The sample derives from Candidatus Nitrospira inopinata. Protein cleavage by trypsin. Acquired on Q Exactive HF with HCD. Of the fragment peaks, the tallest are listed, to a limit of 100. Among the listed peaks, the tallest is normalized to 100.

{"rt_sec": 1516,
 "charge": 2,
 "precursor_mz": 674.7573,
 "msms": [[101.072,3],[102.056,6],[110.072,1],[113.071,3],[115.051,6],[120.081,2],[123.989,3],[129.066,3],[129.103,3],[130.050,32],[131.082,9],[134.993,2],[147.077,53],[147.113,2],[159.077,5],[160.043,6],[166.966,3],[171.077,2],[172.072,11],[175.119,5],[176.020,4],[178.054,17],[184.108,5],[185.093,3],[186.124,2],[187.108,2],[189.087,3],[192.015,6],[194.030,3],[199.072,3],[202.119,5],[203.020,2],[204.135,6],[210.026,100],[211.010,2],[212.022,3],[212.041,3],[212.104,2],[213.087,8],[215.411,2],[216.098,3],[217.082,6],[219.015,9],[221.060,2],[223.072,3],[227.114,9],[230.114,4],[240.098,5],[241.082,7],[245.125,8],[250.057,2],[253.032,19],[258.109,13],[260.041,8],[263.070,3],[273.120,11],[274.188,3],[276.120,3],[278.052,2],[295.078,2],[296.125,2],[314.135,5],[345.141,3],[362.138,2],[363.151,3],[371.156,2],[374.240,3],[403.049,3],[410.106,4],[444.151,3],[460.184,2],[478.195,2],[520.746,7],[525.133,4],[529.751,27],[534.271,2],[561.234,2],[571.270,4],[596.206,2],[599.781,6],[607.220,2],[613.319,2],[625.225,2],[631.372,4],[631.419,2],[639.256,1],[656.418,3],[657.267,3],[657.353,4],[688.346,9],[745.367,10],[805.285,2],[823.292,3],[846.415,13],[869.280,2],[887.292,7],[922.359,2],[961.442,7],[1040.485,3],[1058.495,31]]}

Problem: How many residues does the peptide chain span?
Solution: The peptide has 12 residues.

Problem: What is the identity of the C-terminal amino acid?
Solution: Glutamine (Q)

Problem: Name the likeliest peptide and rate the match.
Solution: TGGFDM(ox)M(ox)DVSEQ (prob. 0.99)

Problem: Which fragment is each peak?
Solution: 101.07 is immonium Q | 102.06 is immonium E | 120.08 is immonium F | 129.07 is y1-H2O | 130.05 is y1-NH3 | 131.08 is a2 | 147.08 is y1 | 159.08 is b2 | 216.10 is b3 | 258.11 is y2-H2O | 276.12 is y2 | 345.14 is y3-H2O | 362.14 is internal M(ox)DV | 363.15 is y3 | 410.11 is internal DM(ox)M(ox) | 460.18 is b5-H2O | 478.20 is b5 | 525.13 is internal DM(ox)M(ox)D | 561.23 is b6-CH4SO | 607.22 is b6-H2O | 625.23 is b6 | 823.29 is b8-CH4SO | 869.28 is b8-H2O | 887.29 is b8 | 922.36 is b9-CH4SO

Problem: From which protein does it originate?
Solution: Lcl C-terminal domain-containing protein (NITINOP_0132, A0A0S4KRZ4), residues 178 to 189.

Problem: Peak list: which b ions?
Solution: b2, b3, b5, b6 and b8.